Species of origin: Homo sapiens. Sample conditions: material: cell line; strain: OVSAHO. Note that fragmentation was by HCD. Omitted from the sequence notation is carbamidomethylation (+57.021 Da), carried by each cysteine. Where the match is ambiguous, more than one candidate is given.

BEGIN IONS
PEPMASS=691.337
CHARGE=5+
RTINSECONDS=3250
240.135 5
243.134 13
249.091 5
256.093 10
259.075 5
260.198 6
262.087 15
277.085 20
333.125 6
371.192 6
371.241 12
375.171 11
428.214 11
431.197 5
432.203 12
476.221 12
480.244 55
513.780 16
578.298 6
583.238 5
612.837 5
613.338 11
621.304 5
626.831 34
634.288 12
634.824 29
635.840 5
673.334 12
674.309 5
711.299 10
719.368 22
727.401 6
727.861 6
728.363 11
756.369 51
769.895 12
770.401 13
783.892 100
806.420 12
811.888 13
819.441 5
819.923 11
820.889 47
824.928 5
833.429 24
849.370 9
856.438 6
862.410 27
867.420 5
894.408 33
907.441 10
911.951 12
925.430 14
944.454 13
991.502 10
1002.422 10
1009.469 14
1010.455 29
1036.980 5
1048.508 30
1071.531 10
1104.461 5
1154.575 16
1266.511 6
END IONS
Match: GRRPQYSNPPVQGEVM(+15.99)EGADNQGAGEQGRPVR
Reliability: 90%
Next best: none in contention
Modifications: oxidation on M16
Formula: C141H226N50O50S
Calculated monoisotopic mass: 3451.6400 Da
Protein's organism: Homo sapiens
Neutral mass: 3451.649 Da
Order not shown by the fragments: G1-N8, P9-V11, A19-D20, N21-Q22, G23-R29, P30-R32
Assigned peaks: int M(+15.99)E-CO (249.091), int M(+15.99)E-H2O (259.075), int M(+15.99)E (277.085), b_6-NH3^2+ (371.192), y_3 (371.241), b_8^2+ (480.244), y_10^2+ (513.780), b_11^2+ (626.831), y_12^2+ (634.824), b_13^2+ (719.368), y_14^2+ (727.861), y_15^2+ (756.369), b_14^2+ (783.892), y_16-H2O^2+ (811.888), y_16^2+ (820.889), b_15^2+ (833.429), y_17-CH4SO^2+ (862.410), y_17^2+ (894.408), y_20^2+ (1036.980)